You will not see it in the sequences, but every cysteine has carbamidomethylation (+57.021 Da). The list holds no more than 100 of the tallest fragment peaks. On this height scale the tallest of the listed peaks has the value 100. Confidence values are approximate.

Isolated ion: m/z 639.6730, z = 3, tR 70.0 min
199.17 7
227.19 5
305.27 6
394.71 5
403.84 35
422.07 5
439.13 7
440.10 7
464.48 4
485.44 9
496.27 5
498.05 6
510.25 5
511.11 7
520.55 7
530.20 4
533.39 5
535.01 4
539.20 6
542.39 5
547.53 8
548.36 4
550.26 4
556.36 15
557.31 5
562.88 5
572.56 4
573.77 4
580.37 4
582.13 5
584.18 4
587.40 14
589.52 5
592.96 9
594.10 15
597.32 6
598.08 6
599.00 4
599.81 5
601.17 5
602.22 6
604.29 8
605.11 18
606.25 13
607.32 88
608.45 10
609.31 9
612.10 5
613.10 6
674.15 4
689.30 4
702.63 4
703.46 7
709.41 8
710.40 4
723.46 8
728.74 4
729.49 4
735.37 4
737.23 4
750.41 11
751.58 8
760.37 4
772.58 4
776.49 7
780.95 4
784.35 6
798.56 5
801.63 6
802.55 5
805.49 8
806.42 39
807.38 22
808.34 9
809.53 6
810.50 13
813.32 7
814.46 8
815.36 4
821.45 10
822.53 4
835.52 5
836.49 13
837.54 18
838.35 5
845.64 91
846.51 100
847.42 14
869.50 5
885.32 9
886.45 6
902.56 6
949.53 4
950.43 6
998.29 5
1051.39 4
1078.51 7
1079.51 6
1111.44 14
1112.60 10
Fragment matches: 594.10 y6, 709.41 y7, 806.42 y8, 403.84 y8^2, 810.50 y16^2, 845.64 y17^2, 227.19 b2, 869.50 b8, 1111.44 b11, 556.36 b11^2, 605.11 b12^2, 750.41 b7-H2O, 710.40 y7+i, 807.38 y8+i, 1112.60 b11+i
Call: LIAYGHLTGNAPDSTTPGK[+4.0251]
Match probability: 99%
Alternative assignments: none close
Chemical formula: C84H129[2H]4N23O28; Monoisotopic mass: 1915.9941 Da; Precursor mass error: +1.6 ppm; Cleavages seen: 6 of 18; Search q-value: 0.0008; Source protein: Brefeldin A-inhibited guanine nucleotide-exchange protein 1 (ARFGEF1, Q9Y6D6); Organism: Homo sapiens; Stretches of unproven order: Y4-T8, G9-A11, S14-K19

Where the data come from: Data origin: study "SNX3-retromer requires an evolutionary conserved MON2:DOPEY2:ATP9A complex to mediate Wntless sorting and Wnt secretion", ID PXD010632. The sample was prepared from Homo sapiens. Recorded for this sample: strain: RPE-1; material: cell lysate; extract: GFP nanotrap immunoprecipitation; silac channels: GFP (light), GFP-SNX3 (medium), GFP-SNX12 (heavy). Digest: trypsin. The peptide ions were fragmented by CID; the mass spectrometer was LTQ Orbitrap Velos. Low-resolution MS/MS; allow 0.5 m/z on fragment masses.